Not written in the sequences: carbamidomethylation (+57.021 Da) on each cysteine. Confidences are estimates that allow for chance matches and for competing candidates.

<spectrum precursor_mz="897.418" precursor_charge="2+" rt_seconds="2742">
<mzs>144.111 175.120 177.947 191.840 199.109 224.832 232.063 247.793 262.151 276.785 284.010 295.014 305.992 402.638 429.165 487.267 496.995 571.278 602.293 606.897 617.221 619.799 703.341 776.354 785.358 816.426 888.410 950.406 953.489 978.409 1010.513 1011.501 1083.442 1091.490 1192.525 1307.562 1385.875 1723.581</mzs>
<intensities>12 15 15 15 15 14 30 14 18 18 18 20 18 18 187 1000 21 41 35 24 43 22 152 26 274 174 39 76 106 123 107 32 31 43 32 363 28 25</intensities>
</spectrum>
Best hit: (pyro)-QLPSEDMGHLTDPQSR
ID confidence: 99%
Modifications: cyclisation to pyroglutamate on the N-terminus | Elemental formula: C74H116N22O28S | Theoretical neutral mass: 1792.8050 Da | Intensity explained: 86% | Backbone bonds with an ion: 10 of 15 | Source protein: Putative transcription factor Ovo-like 1 (OVOL1, O14753) | Organism: Homo sapiens | Observed mass: 1792.821 Da | Residues the ladder does not order: Q1-L2, P3-D6, P13-Q14
Identified fragments:
- 175.12: y(1)
- 262.15: y(2)
- 429.17: int PSED
- 487.27: y(4)
- 571.28: y(10)²⁺
- 602.29: y(5)
- 703.34: y(6)
- 776.35: y(14)-H2O²⁺
- 785.36: y(14)²⁺
- 816.43: y(7)
- 888.41: precursor-H2O²⁺
- 950.41: a(9)
- 953.49: y(8)
- 978.41: b(9)
- 1010.51: y(9)
- 1091.49: b(10)
- 1307.56: b(12)

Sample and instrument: The sample was prepared from Homo sapiens. Fragment ions were generated by HCD.